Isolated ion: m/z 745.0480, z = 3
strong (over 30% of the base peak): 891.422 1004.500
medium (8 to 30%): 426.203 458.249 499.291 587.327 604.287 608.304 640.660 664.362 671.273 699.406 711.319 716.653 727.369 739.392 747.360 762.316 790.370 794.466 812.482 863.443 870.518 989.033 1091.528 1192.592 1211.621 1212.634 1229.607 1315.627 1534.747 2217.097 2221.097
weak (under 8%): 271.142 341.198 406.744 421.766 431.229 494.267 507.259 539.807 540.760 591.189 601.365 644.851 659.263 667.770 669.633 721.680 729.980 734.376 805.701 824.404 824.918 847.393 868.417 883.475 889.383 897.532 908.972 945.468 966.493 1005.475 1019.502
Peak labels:
| m/z | ion |
|---|---|
| 891.422 | y7 |
| 1004.500 | y8 |
| 790.370 | y6 |
| 604.287 | y5 |
| 699.406 | b6 |
| 1091.528 | y9 |
| 1212.634 | b12-NH3 |
| 1211.621 | b12-H2O |
| 1534.747 | y14 |
| 499.291 | b4 |
| 711.319 | y13++ |
| 794.466 | b7-H2O |
| 1192.592 | y10 |
| 812.482 | b7 |
| 863.443 | b16-H2O++ |
| 1229.607 | b12 |
| 341.198 | b6-H2O++ |
| 824.404 | y15++ |
| 406.744 | b7++ |
Top hit: KEIQSLLGDGTSITWNDLDK
Confidence in the match: confident, 99%
Molecular formula: C97H157N25O35; Intensity explained: 49%; Bond coverage: 10 of 19; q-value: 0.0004; Protein's organism: Mus musculus; Measured neutral mass: 2232.122 Da; Stretches of unproven order: K1-Q4, G8-G10, N16-K20

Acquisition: This one is from Mus musculus. Sample details: material: sperm from caudal epididymis; time: 8 weeks old; multiplexed genotypes: Tmem232 knockout and wild type. Proteins were subjected to digestion with trypsin. Spectra from timsTOF Pro. Fragment m/z values are singly charged equivalents where a charge could be assigned, and as recorded otherwise.